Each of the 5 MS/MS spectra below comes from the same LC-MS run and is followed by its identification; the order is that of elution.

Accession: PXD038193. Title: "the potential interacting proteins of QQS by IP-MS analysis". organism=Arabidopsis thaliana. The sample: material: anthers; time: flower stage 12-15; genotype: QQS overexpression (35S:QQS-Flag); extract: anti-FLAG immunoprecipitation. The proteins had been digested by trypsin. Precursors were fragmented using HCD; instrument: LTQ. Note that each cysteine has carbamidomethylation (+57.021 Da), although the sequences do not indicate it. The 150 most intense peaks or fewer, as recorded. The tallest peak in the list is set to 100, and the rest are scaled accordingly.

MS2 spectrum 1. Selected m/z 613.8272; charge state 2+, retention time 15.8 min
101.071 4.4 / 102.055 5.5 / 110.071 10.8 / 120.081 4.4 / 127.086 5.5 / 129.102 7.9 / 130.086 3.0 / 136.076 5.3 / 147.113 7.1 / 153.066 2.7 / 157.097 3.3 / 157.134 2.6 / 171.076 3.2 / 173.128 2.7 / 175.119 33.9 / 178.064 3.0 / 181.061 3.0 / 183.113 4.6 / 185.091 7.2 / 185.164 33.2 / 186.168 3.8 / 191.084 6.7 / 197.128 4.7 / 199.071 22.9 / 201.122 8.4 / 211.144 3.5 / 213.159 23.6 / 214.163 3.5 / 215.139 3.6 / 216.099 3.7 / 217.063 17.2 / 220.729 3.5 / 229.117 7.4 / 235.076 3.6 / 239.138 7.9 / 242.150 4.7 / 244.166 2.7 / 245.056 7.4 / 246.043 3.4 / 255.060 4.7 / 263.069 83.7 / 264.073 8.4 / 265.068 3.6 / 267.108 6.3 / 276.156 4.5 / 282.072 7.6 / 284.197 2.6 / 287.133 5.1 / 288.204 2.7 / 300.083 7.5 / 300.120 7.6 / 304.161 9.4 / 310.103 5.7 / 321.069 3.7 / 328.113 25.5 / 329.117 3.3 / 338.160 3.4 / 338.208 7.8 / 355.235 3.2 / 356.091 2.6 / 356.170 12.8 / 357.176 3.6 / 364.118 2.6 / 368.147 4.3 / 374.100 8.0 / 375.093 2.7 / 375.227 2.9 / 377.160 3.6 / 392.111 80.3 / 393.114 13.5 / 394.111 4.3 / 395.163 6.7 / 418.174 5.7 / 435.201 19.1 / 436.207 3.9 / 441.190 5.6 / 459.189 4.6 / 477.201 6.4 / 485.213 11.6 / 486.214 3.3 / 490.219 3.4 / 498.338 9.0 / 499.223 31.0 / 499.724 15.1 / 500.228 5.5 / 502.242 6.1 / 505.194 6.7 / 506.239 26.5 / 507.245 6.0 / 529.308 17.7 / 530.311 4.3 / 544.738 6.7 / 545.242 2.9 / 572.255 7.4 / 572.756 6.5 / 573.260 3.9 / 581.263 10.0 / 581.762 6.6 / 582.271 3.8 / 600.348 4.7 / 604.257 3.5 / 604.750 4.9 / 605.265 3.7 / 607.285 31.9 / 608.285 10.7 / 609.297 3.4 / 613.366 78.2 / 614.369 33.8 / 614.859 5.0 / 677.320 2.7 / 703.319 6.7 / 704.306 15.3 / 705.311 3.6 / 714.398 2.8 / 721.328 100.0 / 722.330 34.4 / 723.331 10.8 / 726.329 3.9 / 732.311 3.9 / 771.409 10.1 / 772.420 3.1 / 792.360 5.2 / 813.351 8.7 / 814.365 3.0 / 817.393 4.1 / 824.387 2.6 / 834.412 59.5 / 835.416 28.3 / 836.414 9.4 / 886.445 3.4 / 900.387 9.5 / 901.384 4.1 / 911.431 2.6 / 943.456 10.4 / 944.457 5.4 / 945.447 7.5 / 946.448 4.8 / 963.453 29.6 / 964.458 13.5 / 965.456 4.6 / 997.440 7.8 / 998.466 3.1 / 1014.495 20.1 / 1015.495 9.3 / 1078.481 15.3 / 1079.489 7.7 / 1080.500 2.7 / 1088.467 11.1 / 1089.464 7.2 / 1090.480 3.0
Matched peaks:
m/z 175.119: y1
m/z 288.204: y2
m/z 529.308: y5
m/z 600.348: y6
m/z 771.409: y8
m/z 943.456: y10
m/z 1014.495: y11
m/z 213.159: b2
m/z 284.197: b3
m/z 609.297: b7-H2O
m/z 834.412: b10-H2O
m/z 185.164: a2
m/z 242.150: internal-LAG
m/z 357.176: internal-LAGD
m/z 186.168: a2 isotope
m/z 214.163: b2 isotope
m/z 530.311: y5 isotope
m/z 835.416: b10-H2O isotope
m/z 836.414: b10-H2O 2nd isotope
m/z 944.457: y10 isotope
m/z 1015.495: y11 isotope
Proposed sequence: VLAGDGNAPGSIR
Confidence: 99%
Lower-ranked matches: none
Molecular formula: C51H87N17O18
Calculated monoisotopic mass: 1225.6415 Da
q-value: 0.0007
Termini: one end was not made by the enzyme

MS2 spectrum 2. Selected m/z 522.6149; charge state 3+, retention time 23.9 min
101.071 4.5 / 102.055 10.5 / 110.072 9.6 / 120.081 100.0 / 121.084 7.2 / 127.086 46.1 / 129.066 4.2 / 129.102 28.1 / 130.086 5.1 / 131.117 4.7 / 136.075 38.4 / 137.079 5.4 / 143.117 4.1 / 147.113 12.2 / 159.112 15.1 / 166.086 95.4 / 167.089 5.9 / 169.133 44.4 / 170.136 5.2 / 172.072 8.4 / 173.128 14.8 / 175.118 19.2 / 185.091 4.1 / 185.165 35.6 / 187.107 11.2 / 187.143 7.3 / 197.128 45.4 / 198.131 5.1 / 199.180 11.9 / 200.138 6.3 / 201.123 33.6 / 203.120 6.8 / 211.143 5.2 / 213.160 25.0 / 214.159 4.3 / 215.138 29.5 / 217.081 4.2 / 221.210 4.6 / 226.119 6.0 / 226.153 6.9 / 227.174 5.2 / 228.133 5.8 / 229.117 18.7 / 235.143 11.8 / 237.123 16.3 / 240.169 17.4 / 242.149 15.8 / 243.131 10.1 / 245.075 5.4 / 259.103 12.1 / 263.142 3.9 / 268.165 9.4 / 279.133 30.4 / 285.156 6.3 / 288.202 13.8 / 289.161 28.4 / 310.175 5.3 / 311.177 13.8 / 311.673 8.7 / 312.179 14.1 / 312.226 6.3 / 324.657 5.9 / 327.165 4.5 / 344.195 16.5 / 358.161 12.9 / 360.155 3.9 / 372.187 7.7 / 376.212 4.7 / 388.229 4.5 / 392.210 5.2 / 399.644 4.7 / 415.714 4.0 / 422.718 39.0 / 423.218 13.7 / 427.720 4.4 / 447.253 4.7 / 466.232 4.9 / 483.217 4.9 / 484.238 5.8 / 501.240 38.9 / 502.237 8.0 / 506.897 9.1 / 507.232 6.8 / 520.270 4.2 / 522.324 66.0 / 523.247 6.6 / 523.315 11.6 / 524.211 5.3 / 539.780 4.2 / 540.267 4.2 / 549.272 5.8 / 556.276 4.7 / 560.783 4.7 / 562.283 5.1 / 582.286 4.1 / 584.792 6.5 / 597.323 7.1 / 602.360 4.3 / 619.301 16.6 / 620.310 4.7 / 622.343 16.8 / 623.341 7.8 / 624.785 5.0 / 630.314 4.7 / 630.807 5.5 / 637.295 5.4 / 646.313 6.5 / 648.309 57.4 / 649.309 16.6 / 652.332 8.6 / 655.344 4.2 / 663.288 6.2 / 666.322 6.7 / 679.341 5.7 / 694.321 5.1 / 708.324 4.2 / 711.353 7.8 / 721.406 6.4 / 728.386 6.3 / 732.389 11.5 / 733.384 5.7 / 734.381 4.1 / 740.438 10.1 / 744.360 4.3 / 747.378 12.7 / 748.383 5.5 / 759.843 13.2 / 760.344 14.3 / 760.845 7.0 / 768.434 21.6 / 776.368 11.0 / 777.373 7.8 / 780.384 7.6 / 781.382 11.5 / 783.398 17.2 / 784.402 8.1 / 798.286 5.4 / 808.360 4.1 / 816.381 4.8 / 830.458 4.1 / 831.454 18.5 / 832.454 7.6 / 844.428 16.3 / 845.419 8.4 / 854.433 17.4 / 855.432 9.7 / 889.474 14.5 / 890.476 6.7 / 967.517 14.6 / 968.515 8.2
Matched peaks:
m/z 147.113: y1
m/z 783.398: y7
m/z 854.433: y8
m/z 427.720: y8++
m/z 967.517: y9
m/z 187.107: b2
m/z 129.102: y1-H2O
m/z 130.086: y1-NH3
m/z 539.780: y10-NH3++
m/z 226.119: b3-H2O
m/z 582.286: b6-NH3
m/z 159.112: a2
m/z 101.071: immonium Q
m/z 102.055: immonium E
m/z 110.072: immonium H
m/z 784.402: y7 isotope
m/z 855.432: y8 isotope
m/z 968.515: y9 isotope
Proposed sequence: VSGNLQLAGEEHALK
Confidence: 85%
Lower-ranked matches: none
Molecular formula: C67H112N20O23
Calculated monoisotopic mass: 1564.8209 Da
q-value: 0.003
Termini: one end was not made by the enzyme

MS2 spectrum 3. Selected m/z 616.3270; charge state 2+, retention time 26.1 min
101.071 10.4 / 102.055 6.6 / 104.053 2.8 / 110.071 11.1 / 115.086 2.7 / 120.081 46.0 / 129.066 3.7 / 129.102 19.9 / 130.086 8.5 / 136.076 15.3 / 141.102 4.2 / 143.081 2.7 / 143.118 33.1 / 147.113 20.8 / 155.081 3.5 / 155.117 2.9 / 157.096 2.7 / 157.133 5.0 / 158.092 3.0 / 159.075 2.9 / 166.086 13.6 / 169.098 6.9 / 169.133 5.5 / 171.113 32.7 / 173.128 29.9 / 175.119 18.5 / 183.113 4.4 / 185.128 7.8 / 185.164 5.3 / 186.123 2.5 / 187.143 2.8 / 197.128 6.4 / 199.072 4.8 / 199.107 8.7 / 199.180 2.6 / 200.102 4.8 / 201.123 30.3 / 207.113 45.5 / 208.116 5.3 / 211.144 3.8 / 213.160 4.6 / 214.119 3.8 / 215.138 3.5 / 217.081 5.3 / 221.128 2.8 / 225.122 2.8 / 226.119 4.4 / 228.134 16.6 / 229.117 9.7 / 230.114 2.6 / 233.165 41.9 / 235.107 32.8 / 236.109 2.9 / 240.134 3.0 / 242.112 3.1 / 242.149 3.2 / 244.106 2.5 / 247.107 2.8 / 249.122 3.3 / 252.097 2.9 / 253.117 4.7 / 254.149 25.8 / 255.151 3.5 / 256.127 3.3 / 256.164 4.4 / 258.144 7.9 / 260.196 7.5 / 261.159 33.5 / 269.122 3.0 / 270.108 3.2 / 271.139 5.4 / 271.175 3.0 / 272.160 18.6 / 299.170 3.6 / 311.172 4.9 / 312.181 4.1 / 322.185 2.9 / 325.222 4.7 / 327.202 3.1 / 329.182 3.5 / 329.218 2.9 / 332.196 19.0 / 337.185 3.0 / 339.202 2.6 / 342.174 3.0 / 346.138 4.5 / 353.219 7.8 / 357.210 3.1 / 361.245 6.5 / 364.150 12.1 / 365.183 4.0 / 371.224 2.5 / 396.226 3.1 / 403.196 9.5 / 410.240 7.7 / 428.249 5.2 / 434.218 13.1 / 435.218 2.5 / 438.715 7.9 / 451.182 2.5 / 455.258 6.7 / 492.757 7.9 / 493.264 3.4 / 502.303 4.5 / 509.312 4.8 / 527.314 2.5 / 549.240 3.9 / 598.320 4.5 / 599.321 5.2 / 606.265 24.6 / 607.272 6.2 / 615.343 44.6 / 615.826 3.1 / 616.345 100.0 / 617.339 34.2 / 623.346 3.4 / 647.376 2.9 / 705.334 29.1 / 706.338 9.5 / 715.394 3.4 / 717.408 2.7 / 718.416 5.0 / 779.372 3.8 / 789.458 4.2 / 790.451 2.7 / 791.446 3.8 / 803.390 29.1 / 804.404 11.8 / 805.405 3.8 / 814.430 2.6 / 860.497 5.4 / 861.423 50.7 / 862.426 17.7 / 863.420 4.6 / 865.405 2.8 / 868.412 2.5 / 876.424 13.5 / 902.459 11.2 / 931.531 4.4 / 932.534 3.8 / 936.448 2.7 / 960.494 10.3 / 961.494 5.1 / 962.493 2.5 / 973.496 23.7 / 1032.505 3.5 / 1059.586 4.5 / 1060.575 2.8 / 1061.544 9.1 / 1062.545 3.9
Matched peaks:
m/z 175.119: y1
m/z 434.218: y3
m/z 549.240: y4
m/z 606.265: y5
m/z 705.334: y6
m/z 804.404: y7
m/z 861.423: y8
m/z 960.494: y9
m/z 1061.544: y10
m/z 171.113: b2
m/z 272.160: b3
m/z 371.224: b4
m/z 428.249: b5
m/z 527.314: b6
m/z 158.092: y1-NH3
m/z 254.149: b3-H2O
m/z 353.219: b4-H2O
m/z 410.240: b5-H2O
m/z 509.312: b6-H2O
m/z 143.118: a2
m/z 240.134: internal-TVG-H2O
m/z 256.164: internal-VGV
m/z 258.144: internal-TVG
m/z 357.210: internal-VTVG
m/z 255.151: b3-H2O isotope
m/z 435.218: y3 isotope
m/z 607.272: y5 isotope
m/z 706.338: y6 isotope
m/z 805.405: y7 isotope
m/z 862.426: y8 isotope
m/z 961.494: y9 isotope
m/z 962.493: y9 2nd isotope
m/z 1062.545: y10 isotope
Proposed sequence: AVTVGVVGDVCR
Confidence: 99%
Lower-ranked matches: none
Molecular formula: C51H90N16O17S
Calculated monoisotopic mass: 1230.6391 Da
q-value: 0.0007
From protein: Importin subunit beta-1 (KPNB1, Q9FJD4)
Termini: one end was not made by the enzyme

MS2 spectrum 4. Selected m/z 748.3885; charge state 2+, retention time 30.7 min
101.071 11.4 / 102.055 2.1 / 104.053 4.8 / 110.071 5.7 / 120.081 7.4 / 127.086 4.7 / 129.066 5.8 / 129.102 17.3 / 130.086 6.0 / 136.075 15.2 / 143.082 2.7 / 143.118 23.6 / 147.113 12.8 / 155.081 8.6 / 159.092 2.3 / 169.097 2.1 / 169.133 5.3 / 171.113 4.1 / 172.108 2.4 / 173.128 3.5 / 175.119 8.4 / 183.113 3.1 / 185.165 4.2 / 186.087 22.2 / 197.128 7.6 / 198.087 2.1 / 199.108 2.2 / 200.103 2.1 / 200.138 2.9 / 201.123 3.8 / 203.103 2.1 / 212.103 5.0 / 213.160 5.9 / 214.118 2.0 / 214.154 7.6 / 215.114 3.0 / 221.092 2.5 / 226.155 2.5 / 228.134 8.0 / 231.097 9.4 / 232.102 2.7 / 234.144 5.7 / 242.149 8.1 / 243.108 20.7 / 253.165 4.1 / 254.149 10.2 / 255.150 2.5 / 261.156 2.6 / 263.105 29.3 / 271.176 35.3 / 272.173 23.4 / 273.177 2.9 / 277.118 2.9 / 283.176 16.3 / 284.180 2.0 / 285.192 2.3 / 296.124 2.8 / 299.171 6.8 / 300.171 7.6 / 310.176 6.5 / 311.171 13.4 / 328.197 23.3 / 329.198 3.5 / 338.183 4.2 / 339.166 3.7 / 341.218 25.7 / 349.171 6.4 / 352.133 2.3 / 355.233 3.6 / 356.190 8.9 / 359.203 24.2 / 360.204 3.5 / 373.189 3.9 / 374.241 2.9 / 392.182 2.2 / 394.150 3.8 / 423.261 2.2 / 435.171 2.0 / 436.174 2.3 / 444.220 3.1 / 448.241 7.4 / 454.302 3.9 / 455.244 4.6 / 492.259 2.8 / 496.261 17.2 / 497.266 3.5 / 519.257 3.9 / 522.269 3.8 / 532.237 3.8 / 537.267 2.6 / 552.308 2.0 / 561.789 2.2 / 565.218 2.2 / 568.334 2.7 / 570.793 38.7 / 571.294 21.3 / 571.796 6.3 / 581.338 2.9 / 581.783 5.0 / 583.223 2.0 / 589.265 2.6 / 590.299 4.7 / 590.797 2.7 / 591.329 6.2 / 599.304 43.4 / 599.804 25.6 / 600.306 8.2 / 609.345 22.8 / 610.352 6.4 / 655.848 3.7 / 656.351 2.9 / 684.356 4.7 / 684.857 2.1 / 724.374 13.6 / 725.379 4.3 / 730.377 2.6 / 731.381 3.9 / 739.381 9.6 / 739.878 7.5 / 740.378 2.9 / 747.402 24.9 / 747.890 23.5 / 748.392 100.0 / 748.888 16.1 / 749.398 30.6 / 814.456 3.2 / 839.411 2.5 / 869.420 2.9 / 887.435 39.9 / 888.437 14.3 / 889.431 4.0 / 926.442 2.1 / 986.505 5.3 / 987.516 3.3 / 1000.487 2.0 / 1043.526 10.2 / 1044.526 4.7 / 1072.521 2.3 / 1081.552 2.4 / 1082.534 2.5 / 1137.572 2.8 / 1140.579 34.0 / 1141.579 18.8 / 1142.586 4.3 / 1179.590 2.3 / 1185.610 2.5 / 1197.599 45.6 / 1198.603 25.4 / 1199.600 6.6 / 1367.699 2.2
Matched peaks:
m/z 175.119: y1
m/z 272.173: y2
m/z 359.203: y3
m/z 496.261: y4
m/z 724.374: y6
m/z 444.220: y7++
m/z 986.505: y8
m/z 1043.526: y9
m/z 522.269: y9++
m/z 1140.579: y10
m/z 570.793: y10++
m/z 1197.599: y11
m/z 599.304: y11++
m/z 655.848: y12++
m/z 1367.699: y13
m/z 684.356: y13++
m/z 129.066: b2
m/z 186.087: b3
m/z 299.171: b4
m/z 356.190: b5
m/z 1137.572: b12
m/z 561.789: y10-H2O++
m/z 1179.590: y11-H2O
m/z 590.299: y11-H2O++
m/z 338.183: b5-H2O
m/z 492.259: b7-H2O
m/z 591.329: b8-H2O
m/z 869.420: b10-H2O
m/z 101.071: a2
m/z 271.176: a4
m/z 328.197: a5
m/z 739.381: parent-H2O++
m/z 127.086: internal-GP-CO
m/z 143.118: internal-GI-CO
m/z 155.081: internal-GP
m/z 171.113: internal-GI
m/z 212.103: internal-GPG
m/z 228.134: internal-GIG
m/z 242.149: internal-AGI
m/z 254.149: internal-PGV
m/z 311.171: internal-GPGV
m/z 392.182: internal-YDI
m/z 532.237: internal-PGVYD
m/z 110.071: immonium H
m/z 136.075: immonium Y
m/z 255.150: internal-PGV isotope
m/z 273.177: y2 isotope
m/z 329.198: a5 isotope
m/z 360.204: y3 isotope
m/z 497.266: y4 isotope
m/z 571.294: y10++ isotope
m/z 571.796: y10++ 2nd isotope
m/z 590.797: y11-H2O++ isotope
m/z 599.804: y11++ isotope
m/z 600.306: y11++ 2nd isotope
m/z 656.351: y12++ isotope
m/z 684.857: y13++ isotope
m/z 725.379: y6 isotope
m/z 739.878: parent-H2O++ isotope
m/z 740.378: parent-H2O++ 2nd isotope
m/z 987.516: y8 isotope
m/z 1044.526: y9 isotope
m/z 1141.579: y10 isotope
m/z 1142.586: y10 2nd isotope
m/z 1198.603: y11 isotope
m/z 1199.600: y11 2nd isotope
Proposed sequence: GAGIGPGVYDIHSPR
Confidence: 99%
Lower-ranked matches: none
Molecular formula: C66H102N20O20
Calculated monoisotopic mass: 1494.7579 Da
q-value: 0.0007
Termini: one end was not made by the enzyme

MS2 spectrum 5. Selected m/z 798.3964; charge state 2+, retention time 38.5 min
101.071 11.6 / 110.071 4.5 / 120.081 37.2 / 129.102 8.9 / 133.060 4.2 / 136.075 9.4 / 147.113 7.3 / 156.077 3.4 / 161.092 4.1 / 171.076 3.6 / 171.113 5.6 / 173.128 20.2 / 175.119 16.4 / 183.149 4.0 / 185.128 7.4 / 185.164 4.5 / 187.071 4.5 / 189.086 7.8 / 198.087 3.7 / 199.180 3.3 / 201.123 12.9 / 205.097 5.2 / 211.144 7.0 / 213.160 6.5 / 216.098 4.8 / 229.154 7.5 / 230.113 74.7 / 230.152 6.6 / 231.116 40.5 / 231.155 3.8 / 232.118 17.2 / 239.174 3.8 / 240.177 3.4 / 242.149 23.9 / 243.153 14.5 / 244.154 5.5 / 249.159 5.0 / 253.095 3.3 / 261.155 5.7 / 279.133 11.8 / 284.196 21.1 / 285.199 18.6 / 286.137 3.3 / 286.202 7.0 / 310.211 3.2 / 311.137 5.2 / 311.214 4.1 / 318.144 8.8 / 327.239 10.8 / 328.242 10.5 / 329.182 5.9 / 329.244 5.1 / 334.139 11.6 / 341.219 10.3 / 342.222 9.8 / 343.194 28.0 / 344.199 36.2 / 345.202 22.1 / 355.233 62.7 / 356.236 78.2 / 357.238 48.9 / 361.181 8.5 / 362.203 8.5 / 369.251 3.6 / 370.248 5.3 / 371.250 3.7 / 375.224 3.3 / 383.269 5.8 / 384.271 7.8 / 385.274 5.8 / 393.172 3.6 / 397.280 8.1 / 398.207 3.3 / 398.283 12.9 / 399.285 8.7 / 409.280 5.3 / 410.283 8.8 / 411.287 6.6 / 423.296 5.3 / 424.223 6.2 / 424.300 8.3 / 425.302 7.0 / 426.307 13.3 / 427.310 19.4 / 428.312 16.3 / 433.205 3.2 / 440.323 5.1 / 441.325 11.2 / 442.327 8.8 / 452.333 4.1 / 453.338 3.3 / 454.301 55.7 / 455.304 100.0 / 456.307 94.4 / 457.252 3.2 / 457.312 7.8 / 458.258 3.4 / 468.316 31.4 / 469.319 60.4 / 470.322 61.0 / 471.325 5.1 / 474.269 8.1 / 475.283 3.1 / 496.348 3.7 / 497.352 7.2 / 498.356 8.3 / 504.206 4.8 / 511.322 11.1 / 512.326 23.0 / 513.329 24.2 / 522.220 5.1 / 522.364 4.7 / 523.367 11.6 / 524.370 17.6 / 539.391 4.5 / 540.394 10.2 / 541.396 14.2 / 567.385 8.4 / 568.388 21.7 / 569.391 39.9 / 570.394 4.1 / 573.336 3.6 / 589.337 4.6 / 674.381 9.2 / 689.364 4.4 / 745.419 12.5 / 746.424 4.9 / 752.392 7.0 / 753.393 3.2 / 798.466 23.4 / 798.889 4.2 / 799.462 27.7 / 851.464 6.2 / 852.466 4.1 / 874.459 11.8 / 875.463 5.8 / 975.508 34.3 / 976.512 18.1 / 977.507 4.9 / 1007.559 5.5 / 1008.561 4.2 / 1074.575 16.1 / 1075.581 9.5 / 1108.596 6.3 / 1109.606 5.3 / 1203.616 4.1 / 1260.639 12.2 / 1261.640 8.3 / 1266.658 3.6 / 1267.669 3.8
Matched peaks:
m/z 175.119: y1
m/z 361.181: y3
m/z 474.269: y4
m/z 573.336: y5
m/z 674.381: y6
m/z 745.419: y7
m/z 874.459: y8
m/z 975.508: y9
m/z 1074.575: y10
m/z 1203.616: y11
m/z 1260.639: y12
m/z 189.086: b2
m/z 393.172: b4
m/z 522.220: b5
m/z 171.076: b2-H2O
m/z 318.144: b3-H2O
m/z 504.206: b5-H2O
m/z 161.092: a2
m/z 120.081: immonium F
m/z 746.424: y7 isotope
m/z 875.463: y8 isotope
m/z 976.512: y9 isotope
m/z 977.507: y9 2nd isotope
m/z 1075.581: y10 isotope
m/z 1261.640: y12 isotope
Proposed sequence: TSFGEVTEATVIADR
Confidence: 90%
Lower-ranked matches: none
Molecular formula: C68H110N18O26
Calculated monoisotopic mass: 1594.7839 Da
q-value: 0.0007
Termini: one end was not made by the enzyme